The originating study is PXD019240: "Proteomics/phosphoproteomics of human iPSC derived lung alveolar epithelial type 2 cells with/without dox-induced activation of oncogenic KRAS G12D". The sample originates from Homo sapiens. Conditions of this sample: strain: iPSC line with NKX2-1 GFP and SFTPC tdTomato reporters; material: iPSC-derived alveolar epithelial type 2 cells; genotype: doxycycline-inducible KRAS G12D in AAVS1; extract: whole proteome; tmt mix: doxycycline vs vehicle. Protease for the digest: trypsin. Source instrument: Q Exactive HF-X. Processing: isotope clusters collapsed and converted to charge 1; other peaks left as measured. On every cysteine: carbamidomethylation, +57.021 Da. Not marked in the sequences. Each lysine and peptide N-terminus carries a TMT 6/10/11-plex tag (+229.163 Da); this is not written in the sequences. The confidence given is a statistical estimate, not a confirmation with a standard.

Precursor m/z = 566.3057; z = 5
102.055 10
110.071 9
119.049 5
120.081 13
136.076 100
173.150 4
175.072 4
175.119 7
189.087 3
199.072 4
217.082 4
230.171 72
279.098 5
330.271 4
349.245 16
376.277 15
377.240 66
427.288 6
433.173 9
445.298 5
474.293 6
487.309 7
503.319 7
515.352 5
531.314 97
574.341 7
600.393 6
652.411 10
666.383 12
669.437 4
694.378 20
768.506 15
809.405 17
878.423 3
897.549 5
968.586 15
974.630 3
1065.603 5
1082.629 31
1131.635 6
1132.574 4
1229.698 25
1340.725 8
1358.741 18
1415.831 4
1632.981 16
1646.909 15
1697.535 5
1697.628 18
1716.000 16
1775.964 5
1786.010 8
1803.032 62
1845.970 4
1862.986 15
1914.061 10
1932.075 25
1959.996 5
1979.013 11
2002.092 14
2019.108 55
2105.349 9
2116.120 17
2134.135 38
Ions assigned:
376.277 → y1 +K
669.437 → y3 +HR
768.506 → y4 +V
897.549 → y5 +E
968.586 → y6 +A
1082.629 → y7 +N
1229.698 → y8 +F
1358.741 → y9 +E
1716.000 → y10 +K
1803.032 → y11 +S
1932.075 → y12 +E
2019.108 → y13 +S
2134.135 → y14 +D
377.240 → b1 +F
474.293 → b2 +P
531.314 → b3 +G
694.378 → b4 +Y
809.405 → b5 +D
515.352 → y2-NH3
652.411 → y3-NH3
1065.603 → y7-NH3
1340.725 → y9-H2O
1786.010 → y11-NH3
1914.061 → y12-H2O
2002.092 → y13-NH3
2116.120 → y14-H2O
878.423 → b6-H2O
349.245 → a1
503.319 → a3
666.383 → a4
189.087 → int(SE-CO)
199.072 → int(SE-H2O)
217.082 → int(SE)
279.098 → int(YD)
427.288 → int(SK-H2O)
433.173 → int(PGYD)
445.298 → int(SK)
487.309 → int(KE)
574.341 → int(ESK)
102.055 → imm E
110.071 → imm H
120.081 → imm F
136.076 → imm Y
230.171 → tag ion
Leading candidate: FPGYDSESKEFNAEVHRK
P(correct): 0.99
Mods: only the fixed ones
Chemical formula: C119[13C]12H198N29[15N]3O37
Share of listed intensity explained: 86%
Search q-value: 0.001
Species: Homo sapiens
Measured neutral mass: 2826.492 Da
Residues the ladder does not order: H16-R17